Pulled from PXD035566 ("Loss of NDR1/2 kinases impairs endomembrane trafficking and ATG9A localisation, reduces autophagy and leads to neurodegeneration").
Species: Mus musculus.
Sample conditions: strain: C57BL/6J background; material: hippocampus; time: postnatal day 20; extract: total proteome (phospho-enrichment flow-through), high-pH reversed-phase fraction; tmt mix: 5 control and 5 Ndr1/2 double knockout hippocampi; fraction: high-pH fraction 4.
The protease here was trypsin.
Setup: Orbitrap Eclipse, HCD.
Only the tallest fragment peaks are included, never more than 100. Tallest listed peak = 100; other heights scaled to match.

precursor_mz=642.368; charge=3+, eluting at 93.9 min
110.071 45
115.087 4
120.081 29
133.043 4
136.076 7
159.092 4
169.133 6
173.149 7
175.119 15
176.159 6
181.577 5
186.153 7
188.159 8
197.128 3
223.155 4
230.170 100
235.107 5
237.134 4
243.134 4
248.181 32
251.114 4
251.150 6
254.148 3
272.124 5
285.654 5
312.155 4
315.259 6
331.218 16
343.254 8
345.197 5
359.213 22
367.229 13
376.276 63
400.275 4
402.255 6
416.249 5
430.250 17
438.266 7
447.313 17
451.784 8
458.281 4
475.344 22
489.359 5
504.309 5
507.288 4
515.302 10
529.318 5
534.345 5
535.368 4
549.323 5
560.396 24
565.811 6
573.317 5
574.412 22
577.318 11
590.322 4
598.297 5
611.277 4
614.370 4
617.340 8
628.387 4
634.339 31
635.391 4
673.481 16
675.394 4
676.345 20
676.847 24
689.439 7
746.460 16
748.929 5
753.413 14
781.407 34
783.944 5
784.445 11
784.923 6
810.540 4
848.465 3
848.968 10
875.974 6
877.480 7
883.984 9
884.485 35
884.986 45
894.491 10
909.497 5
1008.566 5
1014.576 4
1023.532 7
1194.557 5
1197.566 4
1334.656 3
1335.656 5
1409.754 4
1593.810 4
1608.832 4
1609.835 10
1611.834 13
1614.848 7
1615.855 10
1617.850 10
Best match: [+229.1629]-EAFGFIERGDVVK[+229.1629]
Confidence in the match: secure
Calculated monoisotopic mass: 1924.0824 Da
Matched intensity: 46%
Cleavages seen: 12 of 12
Matched peaks:
- 120.081: imm(F)
- 230.170: intact tag
- 272.124: internal GDV
- 331.218: a1
- 359.213: b1
- 376.276: y1
- 402.255: a2
- 430.250: b2
- 451.784: y6++
- 475.344: y2
- 549.323: a3
- 574.412: y3
- 577.318: b3
- 590.322: b8++
- 634.339: b4
- 676.345: b10++
- 676.847: b10++ iso1
- 689.439: y4
- 746.460: y5
- 753.413: a5
- 781.407: b5
- 783.944: y12++
- 894.491: b6
- 1014.576: y7-NH3
- 1023.532: b7
- 1334.656: b10-NH3
- 1335.656: b10-NH3 iso1